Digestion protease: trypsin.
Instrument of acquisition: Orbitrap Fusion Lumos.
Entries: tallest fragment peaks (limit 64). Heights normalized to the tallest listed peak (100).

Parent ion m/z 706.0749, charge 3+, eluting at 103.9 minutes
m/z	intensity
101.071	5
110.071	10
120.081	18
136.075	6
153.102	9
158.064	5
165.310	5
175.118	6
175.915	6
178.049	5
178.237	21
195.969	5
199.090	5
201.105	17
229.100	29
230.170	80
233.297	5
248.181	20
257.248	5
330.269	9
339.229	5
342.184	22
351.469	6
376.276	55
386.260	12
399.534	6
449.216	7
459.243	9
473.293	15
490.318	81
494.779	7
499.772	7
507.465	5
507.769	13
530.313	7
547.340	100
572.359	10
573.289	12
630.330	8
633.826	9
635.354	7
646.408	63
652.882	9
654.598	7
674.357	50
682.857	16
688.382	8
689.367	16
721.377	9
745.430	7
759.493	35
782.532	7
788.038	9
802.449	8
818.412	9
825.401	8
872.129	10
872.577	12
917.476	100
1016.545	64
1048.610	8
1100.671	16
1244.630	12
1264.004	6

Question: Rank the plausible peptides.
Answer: VK[+229.1629]DTEDVPMILVGNK[+229.1629]
Conf.: secure, 99%

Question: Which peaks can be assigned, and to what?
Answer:
201.11	internal-PM-CO
229.10	internal-PM
230.17	tag ion
342.18	internal-PMI
376.28	y1
459.24	b6^2+
473.29	y2-NH3
490.32	y2
499.77	b7-H2O^2+
530.31	y3-NH3
547.34	y3
572.36	b3
646.41	y4
759.49	y5
802.45	b5
872.58	y6
917.48	b6
1016.55	b7
1100.67	y8
1244.63	b9

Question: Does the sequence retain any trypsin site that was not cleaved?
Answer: 1 left uncut: after K2.